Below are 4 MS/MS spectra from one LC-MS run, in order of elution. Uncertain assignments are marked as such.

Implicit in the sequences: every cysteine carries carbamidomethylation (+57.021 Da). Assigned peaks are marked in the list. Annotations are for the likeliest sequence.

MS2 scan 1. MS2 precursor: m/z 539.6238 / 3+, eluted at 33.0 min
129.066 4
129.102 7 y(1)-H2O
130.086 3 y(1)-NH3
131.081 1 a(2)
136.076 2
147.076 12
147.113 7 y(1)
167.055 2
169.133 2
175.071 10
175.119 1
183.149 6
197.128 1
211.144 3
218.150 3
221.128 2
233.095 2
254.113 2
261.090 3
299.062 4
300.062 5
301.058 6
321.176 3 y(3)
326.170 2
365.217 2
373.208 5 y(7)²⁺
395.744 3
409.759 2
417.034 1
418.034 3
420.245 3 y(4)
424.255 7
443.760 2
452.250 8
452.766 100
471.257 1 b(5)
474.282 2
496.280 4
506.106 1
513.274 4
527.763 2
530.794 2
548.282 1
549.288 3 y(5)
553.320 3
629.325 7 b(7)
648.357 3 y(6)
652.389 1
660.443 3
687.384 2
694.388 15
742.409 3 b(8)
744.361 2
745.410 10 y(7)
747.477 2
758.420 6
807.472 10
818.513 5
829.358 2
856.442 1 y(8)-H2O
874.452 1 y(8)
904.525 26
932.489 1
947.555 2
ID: SAKPSTGIEPVEVSSK with an M+1 precursor, near certain

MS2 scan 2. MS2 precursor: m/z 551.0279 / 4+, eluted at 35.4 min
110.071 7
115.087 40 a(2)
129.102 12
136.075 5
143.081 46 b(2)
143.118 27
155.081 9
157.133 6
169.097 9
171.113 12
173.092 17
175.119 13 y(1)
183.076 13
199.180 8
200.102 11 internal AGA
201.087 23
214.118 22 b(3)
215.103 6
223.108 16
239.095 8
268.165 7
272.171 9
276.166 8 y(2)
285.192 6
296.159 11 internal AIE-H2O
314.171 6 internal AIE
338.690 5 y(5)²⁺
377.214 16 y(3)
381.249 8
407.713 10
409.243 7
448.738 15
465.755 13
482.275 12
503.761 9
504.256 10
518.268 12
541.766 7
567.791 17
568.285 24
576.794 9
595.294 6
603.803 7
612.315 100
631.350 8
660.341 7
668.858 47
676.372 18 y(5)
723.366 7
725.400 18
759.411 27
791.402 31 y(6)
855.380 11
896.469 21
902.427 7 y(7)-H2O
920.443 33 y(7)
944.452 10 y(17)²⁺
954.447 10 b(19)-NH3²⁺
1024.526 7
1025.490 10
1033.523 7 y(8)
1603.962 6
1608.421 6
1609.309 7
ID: AAAVDEEKGPAGAIEDGK[GG]TTR with an M+1 precursor, near certain

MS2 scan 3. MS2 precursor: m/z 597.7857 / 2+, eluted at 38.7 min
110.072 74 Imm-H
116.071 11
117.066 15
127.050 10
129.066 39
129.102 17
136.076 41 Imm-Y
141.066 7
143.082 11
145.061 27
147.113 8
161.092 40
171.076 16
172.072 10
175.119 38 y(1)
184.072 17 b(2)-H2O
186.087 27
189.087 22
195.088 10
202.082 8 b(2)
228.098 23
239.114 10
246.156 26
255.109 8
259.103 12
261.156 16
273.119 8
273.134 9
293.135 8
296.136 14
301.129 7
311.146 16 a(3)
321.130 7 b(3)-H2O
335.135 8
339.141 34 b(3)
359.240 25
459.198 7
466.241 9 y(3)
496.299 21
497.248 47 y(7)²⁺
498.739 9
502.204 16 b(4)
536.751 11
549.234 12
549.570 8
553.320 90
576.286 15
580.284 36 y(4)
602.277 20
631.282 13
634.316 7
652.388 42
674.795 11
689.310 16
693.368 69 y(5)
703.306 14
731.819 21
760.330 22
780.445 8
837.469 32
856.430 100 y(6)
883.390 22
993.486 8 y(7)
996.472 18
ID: [Carbamyl]-GTHYINYQR, likely

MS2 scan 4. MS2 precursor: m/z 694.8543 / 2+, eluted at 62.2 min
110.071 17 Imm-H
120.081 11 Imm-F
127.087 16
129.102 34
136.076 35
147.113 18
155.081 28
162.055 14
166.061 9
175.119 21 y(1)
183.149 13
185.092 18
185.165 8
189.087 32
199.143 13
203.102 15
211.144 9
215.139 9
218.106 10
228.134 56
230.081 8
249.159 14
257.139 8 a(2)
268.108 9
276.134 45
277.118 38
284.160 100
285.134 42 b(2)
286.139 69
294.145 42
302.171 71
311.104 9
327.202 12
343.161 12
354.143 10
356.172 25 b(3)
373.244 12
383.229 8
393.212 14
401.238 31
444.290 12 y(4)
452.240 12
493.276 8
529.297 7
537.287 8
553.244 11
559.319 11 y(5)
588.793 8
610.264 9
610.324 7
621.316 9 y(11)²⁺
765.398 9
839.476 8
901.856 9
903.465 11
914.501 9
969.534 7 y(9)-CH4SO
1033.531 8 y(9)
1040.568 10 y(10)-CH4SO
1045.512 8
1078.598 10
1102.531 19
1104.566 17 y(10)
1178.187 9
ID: FHAIM[Oxidation]VDN[Deamidated]GVLR, near certain

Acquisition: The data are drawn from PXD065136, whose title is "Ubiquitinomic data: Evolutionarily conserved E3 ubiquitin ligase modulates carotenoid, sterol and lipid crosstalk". Species sampled: Phaffia rhodozyma. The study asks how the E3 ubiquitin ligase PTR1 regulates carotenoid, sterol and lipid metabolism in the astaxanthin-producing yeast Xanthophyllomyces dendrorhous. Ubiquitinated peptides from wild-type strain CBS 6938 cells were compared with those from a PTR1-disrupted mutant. Proteins were extracted from 12 h cultures in urea buffer, alkylated with iodoacetamide, digested with trypsin and desalted on C18. K-ε-GG peptides were enriched by antibody. Analysis used nanoLC C18 on a Q Exactive HF-X in positive mode, DDA top20 with HCD. Sample details: strain: CBS 6938; material: cells; time: 12 h culture; extract: K-ε-GG ubiquitin remnant peptide enrichment. The proteins underwent trypsin digestion. Instrument: Q Exactive HF-X (fragmentation by HCD).